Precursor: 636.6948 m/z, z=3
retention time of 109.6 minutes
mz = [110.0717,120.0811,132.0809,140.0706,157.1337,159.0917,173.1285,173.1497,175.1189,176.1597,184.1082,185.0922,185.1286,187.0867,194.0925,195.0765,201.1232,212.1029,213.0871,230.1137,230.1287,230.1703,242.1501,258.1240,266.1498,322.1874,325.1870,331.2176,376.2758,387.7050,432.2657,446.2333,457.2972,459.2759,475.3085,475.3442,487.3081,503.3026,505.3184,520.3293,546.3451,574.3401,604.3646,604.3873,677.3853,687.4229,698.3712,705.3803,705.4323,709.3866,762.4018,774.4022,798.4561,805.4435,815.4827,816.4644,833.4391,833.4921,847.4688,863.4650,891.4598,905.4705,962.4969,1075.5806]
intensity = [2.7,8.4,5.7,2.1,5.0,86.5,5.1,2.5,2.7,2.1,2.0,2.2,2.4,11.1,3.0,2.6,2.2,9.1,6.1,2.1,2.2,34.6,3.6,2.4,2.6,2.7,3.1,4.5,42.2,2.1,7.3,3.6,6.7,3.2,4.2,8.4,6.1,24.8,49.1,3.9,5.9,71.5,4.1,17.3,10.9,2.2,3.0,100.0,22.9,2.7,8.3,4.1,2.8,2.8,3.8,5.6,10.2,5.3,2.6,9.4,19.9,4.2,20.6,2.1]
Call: (+229.16)-TTAAMWALQTVEK(+229.16) (very strong, 99%)
Formula: C80[13C]8H144N18[15N]2O24S
Error: +1.8 ppm
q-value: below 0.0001
Explained peaks:
- 157.1337: AL-CO internal
- 159.0917: immonium W
- 173.1285: TV-CO internal
- 185.1286: AL internal
- 201.1232: TV internal
- 212.1029: QT-H2O internal
- 230.1137: QT internal
- 230.1287: WA-CO internal
- 230.1703: intact tag
- 242.1501: LQ internal
- 258.1240: WA internal
- 331.2176: b1
- 376.2758: y1
- 432.2657: b2
- 475.3085: a3
- 487.3081: y2-H2O
- 503.3026: b3
- 505.3184: y2
- 546.3451: a4
- 574.3401: b4
- 604.3873: y3
- 677.3853: a5
- 687.4229: y4-H2O
- 705.3803: b5
- 705.4323: y4
- 815.4827: y5-H2O
- 816.4644: y5-NH3
- 833.4921: y5
- 863.4650: a6
- 891.4598: b6
- 962.4969: b7
- 1075.5806: b8

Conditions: Species sampled: Homo sapiens. Conditions of this sample: run type: fraction series; material: cells; fraction: 7. Protease: trypsin. Measured on Q Exactive HF (HCD).